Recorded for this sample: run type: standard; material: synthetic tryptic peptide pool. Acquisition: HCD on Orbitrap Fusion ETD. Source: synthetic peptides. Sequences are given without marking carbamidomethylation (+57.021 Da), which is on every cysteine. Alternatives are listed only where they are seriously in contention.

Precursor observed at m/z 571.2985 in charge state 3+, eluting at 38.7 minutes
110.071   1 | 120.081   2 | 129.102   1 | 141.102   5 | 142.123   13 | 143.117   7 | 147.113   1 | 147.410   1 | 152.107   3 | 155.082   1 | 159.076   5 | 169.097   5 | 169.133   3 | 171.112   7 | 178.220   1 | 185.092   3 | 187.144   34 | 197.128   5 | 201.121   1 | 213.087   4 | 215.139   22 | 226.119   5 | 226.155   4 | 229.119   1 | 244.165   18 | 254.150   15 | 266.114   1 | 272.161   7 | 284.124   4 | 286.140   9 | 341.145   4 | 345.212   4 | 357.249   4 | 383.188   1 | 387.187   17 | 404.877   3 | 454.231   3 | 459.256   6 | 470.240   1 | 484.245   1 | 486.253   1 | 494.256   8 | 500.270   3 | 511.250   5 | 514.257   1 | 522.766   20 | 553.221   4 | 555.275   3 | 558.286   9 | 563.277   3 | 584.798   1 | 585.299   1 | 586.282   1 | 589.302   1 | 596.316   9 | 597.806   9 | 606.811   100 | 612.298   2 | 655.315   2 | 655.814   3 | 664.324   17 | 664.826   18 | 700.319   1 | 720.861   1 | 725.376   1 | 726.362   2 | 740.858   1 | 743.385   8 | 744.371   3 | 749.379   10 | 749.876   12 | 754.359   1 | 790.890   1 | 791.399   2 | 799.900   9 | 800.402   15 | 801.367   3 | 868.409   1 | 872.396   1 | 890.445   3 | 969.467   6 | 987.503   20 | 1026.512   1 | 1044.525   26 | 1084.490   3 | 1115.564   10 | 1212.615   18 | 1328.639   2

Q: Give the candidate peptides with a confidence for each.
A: ITGLDPAGPFFHNTPK - 99%

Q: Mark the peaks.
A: 110.071 (immonium H), 120.081 (immonium F), 129.102 (y1-H2O), 141.102 (int PA-CO), 143.117 (int GL-CO), 147.113 (y1), 155.082 (int GP), 159.076 (int TG), 169.097 (int PA), 171.112 (int GL), 185.092 (int DP-CO), 187.144 (a2), 197.128 (b2-H2O), 201.121 (int LD-CO), 213.087 (int DP), 215.139 (b2), 226.119 (int PAG), 226.155 (y2-H2O), 229.119 (int LD), 244.165 (y2), 254.150 (b3-H2O), 272.161 (b3), 284.124 (int DPA), 286.140 (int GLD), 341.145 (int DPAG), 345.212 (y3), 383.188 (int GLDP), 387.187 (int TGLD), 459.256 (y4), 470.240 (int PAGPF), 494.256 (y8 2+), 500.270 (b5), 514.257 (y9-NH3 2+), 522.766 (y9 2+), 558.286 (y10 2+), 596.316 (y5), 597.806 (y11-H2O 2+), 606.811 (y11 2+), 655.315 (y12-H2O 2+), 655.814 (y12-NH3 2+), 664.324 (y12 2+), 664.826 (y12 2+ 13C), 720.861 (y13 2+), 725.376 (b8), 726.362 (y6-NH3), 740.858 (y14-NH3 2+), 743.385 (y6), 749.379 (y14 2+), 749.876 (y14 2+ 13C), 790.890 (y15-H2O 2+), 799.900 (y15 2+), 800.402 (y15 2+ 13C), 890.445 (y7), 987.503 (y8), 1026.512 (y9-H2O), 1044.525 (y9), 1115.564 (y10), 1212.615 (y11)